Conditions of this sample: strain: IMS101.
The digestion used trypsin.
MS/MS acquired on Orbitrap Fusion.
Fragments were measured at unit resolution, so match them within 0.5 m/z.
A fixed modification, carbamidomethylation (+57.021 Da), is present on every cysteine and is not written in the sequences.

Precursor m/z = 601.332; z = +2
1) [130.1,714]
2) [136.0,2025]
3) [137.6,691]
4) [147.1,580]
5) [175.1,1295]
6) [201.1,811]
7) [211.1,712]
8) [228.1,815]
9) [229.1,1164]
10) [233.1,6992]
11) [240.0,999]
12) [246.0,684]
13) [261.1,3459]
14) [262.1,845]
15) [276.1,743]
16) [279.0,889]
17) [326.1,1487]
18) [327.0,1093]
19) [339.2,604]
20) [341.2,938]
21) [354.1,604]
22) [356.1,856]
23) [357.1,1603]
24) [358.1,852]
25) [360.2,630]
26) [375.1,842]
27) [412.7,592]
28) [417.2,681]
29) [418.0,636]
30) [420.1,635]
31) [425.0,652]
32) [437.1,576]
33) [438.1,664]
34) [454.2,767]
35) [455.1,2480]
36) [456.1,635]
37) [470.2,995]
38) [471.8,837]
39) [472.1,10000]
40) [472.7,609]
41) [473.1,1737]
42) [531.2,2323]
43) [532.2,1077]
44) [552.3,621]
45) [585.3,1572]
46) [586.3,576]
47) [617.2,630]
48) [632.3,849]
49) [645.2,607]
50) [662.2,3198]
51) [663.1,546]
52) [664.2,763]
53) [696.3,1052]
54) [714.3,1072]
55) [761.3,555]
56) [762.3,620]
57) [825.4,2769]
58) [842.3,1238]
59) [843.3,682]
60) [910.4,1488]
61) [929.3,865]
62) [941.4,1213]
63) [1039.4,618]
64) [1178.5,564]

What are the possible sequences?
  FLVQEIPNNK (confidence 0.99)

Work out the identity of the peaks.
472.1 y4; 233.1 a2; 261.1 y2 or b2; 825.4 y7-NH3; 455.1 y4-NH3; 357.1 y3-H2O; 585.3 y5; 842.3 y7; 941.4 y8 or b8; 714.3 y6; 696.3 y6-H2O; 470.2 b4-H2O; 375.1 y3; 454.2 y4-H2O; 130.1 y1-NH3; 843.3 y7 iso1; 456.1 y4-NH3 iso1; 360.2 b3; 617.2 b5; 412.7 y7-H2O++; 147.1 y1; 586.3 y5 iso1

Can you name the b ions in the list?
b3 and b5.

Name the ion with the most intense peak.
m/z 472.1, ion y4, the last 4 residues (PNNK), charge 1+.

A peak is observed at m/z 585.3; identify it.
That's y5 at m/z 585.3, in other words the last 5 residues (IPNNK), charge 1+.